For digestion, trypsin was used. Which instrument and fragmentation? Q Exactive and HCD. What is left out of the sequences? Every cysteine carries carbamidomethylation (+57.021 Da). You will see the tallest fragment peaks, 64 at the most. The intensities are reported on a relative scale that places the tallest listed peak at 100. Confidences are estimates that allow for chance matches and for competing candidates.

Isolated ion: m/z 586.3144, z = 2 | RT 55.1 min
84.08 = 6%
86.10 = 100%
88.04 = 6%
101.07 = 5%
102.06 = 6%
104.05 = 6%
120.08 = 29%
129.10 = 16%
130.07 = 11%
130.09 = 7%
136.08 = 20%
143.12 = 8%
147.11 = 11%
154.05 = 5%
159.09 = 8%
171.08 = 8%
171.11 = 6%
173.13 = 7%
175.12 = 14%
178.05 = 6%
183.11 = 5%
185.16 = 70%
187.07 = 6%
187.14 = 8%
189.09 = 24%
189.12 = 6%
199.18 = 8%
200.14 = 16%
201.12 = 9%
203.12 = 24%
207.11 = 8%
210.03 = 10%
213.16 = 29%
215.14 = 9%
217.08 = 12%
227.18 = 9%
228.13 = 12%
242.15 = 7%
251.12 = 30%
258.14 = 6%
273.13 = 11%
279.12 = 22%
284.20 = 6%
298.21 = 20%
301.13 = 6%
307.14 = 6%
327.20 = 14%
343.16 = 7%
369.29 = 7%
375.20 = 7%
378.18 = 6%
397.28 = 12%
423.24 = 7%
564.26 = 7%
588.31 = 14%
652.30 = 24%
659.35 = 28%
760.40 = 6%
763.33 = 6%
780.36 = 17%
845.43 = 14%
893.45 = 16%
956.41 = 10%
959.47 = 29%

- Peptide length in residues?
  Number of residues: 10.

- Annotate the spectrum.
  175.12 y(1)+ +R; 375.20 y(3)+ +AE; 588.31 y(5)+ +NV; 659.35 y(6)+ +A; 845.43 y(7)+ +W; 959.47 y(8)+ +N; 213.16 b(2)+ +VI; 327.20 b(3)+ +N; 185.16 a(2)+; 86.10 immonium L/I; 102.06 immonium E; 159.09 immonium W

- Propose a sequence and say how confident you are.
  VINWANVAER (very high)

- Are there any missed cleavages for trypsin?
  Zero.

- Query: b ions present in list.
  b2 and b3.

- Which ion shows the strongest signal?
  At m/z 86.10: immonium L/I, corresponding to the immonium ion of leucine or isoleucine.

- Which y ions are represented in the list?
  y1, y3, y5, y6, y7 and y8.